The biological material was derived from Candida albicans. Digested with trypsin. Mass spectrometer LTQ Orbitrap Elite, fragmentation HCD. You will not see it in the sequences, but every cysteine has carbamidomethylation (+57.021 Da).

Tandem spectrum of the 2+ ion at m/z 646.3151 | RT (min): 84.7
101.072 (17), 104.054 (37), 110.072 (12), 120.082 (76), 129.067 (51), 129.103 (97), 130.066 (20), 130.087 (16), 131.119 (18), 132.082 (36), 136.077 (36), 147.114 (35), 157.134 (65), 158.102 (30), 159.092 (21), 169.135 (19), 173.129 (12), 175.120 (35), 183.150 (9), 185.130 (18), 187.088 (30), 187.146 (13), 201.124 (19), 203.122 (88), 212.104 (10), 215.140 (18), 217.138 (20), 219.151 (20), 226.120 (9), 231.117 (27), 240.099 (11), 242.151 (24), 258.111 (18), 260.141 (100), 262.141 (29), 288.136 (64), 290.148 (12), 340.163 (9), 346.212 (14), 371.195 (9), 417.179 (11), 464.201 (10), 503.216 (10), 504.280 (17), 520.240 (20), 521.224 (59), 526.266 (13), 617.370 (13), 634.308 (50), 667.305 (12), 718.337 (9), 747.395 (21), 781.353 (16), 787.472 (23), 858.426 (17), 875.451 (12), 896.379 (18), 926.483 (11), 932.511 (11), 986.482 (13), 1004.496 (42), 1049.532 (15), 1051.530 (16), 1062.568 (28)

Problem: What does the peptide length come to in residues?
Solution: Number of residues: 11.

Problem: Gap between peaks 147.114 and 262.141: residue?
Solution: The interval measures 115.027 and matches aspartate (D), residue mass 115.027.

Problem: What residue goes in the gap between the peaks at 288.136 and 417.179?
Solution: Between the peaks lies a gap of 129.043, matching glutamate (E), for which the residue mass is 129.043.

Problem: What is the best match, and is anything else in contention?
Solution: TWEQIIGSDDK
Match probability: 99%

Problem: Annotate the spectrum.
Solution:
immonium Q 101.072
y1-H2O 129.103
y1-NH3 130.087
y1 147.114
immonium W 159.092
a2 260.141
y2 262.141
b2 288.136
internal-EQI 371.195
b3 417.179
y4 464.201
y5-H2O 503.216
y5 521.224
y6 634.308
y7 747.395
y8-NH3 858.426
y8 875.451
y9-H2O 986.482
y9 1004.496

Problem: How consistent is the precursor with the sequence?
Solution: The calculated value is m/z 646.3119, and the resulting error is +5.0 ppm.

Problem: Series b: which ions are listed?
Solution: b2 and b3.

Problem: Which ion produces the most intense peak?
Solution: That's a2 at m/z 260.141, in other words the first 2 residues (TW), charge 1+, minus CO.

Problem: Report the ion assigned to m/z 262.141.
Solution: m/z: 262.141 | Ion: y2 | Description: the last 2 residues (DK), charge 1+